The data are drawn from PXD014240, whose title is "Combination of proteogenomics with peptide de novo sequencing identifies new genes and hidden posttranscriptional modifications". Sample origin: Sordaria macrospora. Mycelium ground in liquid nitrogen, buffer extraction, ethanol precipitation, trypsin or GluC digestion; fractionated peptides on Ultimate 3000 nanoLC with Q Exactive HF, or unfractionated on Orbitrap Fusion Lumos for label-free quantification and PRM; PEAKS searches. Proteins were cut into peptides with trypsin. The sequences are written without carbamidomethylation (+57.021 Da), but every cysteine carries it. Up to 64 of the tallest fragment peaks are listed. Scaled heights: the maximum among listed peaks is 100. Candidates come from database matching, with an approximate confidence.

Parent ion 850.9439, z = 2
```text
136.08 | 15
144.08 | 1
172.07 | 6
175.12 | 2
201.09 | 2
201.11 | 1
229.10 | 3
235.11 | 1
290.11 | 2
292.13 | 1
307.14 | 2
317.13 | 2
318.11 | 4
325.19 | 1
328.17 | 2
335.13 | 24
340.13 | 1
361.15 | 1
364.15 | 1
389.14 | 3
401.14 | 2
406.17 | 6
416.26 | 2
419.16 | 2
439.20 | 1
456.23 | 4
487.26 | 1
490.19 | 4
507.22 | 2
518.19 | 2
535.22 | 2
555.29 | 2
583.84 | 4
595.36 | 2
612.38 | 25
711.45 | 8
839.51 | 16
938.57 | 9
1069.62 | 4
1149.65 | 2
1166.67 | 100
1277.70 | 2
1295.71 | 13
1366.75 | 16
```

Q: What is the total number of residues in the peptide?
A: The peptide is 15 residues long.

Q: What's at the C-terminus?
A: The residue is arginine (R).

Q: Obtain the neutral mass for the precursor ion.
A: Applying (m/z − 1.00728) × 2 yields 1699.873 Da.

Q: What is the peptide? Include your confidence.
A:
1. NGYAEPMVQVPVQIR - high, 99%

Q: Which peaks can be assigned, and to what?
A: 1166.67: y10, 612.38: y5, 335.13: b3, 1366.75: y12, 839.51: y7, 136.08: Y immonium, 1295.71: y11, 938.57: y8, 711.45: y6, 406.17: b4, 172.07: b2, 318.11: b3-NH3, 1069.62: y9, 583.84: y10^2+, 456.23: int. PMVQ, 389.14: b4-NH3, 229.10: int. PM, 175.12: y1, 328.17: int. PMV, 518.19: b5-NH3, 595.36: y5-NH3, 507.22: a5, 555.29: int. PMVQV, 1149.65: y10-NH3, 535.22: b5, 201.09: int. AE, 307.14: a3, 1277.70: y11-H2O, 416.26: y3, 317.13: b3-H2O, 292.13: int. GYA, 201.11: int. PM-CO, 325.19: int. QVP, 235.11: int. YA, 364.15: int. YAE, 144.08: a2